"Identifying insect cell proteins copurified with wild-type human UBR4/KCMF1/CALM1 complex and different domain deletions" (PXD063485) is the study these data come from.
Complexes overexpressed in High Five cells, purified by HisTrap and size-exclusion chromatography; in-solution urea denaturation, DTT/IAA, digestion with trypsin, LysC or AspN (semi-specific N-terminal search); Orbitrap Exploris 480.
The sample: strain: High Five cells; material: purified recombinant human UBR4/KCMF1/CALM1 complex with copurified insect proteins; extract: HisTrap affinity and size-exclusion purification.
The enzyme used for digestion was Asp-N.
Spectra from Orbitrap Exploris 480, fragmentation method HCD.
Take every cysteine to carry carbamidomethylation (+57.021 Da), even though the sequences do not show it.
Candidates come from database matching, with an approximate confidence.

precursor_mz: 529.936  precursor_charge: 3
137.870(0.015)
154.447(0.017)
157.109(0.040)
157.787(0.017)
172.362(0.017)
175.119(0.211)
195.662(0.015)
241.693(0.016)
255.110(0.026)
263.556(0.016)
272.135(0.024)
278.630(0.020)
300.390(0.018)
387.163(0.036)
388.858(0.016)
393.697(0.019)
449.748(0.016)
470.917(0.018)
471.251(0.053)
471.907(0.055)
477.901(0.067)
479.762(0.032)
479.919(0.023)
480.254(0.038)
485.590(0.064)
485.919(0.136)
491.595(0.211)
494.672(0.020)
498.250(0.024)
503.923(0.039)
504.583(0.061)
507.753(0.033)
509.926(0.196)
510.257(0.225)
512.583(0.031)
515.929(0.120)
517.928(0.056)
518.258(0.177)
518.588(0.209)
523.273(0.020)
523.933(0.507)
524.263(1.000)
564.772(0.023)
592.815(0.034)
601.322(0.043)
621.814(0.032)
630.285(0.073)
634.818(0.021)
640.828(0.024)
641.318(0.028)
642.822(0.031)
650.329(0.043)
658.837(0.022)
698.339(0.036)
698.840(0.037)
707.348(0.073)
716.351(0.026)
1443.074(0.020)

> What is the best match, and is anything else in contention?
DRDKDRVENRER (prob. 99%)

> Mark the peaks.
175.119 [y_1]; 479.762 [y_7^2]; 601.322 [y_9^2]; 658.837 [y_10^2]; 491.595 [y_11^3]; 272.135 [b_2]; 387.163 [b_3]; 630.285 [b_5]; 393.697 [b_6^2]; 507.753 [b_8^2]; 564.772 [b_9^2]; 642.822 [b_10^2]; 707.348 [b_11^2]; 157.109 [y_1-H2O]; 471.251 [y_7-NH3^2]; 592.815 [y_9-NH3^2]; 650.329 [y_10-NH3^2]; 255.110 [b_2-NH3]; 698.339 [b_11-H2O^2]; 698.840 [b_11-NH3^2]; 523.933 [prec-H2O^3]; 524.263 [prec-NH3^3]